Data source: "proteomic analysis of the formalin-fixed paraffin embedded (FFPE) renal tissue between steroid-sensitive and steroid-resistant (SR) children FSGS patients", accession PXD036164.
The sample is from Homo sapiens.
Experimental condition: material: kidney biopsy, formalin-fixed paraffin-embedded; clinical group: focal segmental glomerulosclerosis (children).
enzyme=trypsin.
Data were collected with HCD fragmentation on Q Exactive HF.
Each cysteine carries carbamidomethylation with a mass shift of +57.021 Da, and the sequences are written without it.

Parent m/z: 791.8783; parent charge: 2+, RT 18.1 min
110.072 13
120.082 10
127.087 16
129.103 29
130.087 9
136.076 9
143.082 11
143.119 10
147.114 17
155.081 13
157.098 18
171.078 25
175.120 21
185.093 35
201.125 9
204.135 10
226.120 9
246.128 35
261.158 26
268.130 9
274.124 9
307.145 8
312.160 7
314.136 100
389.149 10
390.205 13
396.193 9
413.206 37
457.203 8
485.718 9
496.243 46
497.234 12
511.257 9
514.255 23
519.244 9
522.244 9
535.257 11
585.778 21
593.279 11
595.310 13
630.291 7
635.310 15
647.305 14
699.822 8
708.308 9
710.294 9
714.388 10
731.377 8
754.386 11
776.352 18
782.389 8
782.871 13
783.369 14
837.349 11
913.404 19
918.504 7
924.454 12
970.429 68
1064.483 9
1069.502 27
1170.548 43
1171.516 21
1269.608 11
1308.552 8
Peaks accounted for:
y1 +K: 147.114
y2 +G: 204.135
y3 +G: 261.158
y4 +E: 390.205
y5 +E: 519.244
y6 +Q: 647.305
y7 +E: 776.352
y8 +H: 913.404
y8^2+: 457.203
y9 +G: 970.429
y9^2+: 485.718
y10 +V: 1069.502
y10^2+: 535.257
y11 +T: 1170.548
y11^2+: 585.778
y12 +V: 1269.608
y12^2+: 635.310
y13^2+ +E: 699.822
b2 +(+27.99)-GV: 185.093
b3 +E: 314.136
b4 +V: 413.206
b5 +T: 514.255
y1-H2O: 129.103
y1-NH3: 130.087
b5-H2O: 496.243
b6-H2O: 595.310
a2: 157.098
precursor-H2O^2+: 782.871
precursor-NH3^2+: 783.369
int(VT): 201.125
immonium H: 110.072
Candidates:
1. (+27.99)-GVEVTVGHEQEEGGK: strong
Molecular formula: C65H103N19O27 | Calculated monoisotopic mass: 1581.7271 Da | Precursor error: +9.5 ppm | Bond coverage: 13 of 14 | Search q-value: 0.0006 | Protein's organism: Homo sapiens | Neutral mass: 1581.742 Da | Order taken from the database: G1-V2